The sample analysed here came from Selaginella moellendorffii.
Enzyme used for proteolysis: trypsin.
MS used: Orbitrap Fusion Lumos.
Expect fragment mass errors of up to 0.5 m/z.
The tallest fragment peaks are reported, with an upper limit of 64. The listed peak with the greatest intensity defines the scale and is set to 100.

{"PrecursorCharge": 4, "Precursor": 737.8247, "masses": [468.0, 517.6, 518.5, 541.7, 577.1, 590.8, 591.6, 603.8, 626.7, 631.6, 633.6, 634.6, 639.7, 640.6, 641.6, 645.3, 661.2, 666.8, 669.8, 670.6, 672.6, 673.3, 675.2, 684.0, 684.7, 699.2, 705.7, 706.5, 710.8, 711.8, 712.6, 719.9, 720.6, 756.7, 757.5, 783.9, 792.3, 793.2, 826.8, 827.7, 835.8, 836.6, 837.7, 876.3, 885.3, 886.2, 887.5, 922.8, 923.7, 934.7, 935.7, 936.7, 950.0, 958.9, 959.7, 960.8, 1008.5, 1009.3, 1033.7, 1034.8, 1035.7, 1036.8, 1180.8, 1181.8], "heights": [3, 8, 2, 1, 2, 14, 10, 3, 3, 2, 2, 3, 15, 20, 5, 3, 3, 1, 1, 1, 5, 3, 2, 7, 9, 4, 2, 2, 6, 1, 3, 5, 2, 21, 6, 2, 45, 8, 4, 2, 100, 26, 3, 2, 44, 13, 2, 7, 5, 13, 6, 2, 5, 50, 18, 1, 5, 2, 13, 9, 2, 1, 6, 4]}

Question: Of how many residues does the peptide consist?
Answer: It has 25 residues.

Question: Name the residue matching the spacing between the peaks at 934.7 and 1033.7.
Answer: Gap 99.0: valine (V), residue mass 99.1.

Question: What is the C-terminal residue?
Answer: That is lysine (K).

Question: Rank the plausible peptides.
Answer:
1) DKGEEFEVVFVSADNDEDAFEEYHK: almost certain

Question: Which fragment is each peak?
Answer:
y14++ 835.8
y13++ 792.3
y15++ 885.3
y12++ 756.7
b11++ 640.6
y16+++ 639.7
b9 1033.7
b8 934.7
b9 isotope 1034.8
b12++ 684.0
b8 isotope 935.7
b10 1180.8
b10 isotope 1181.8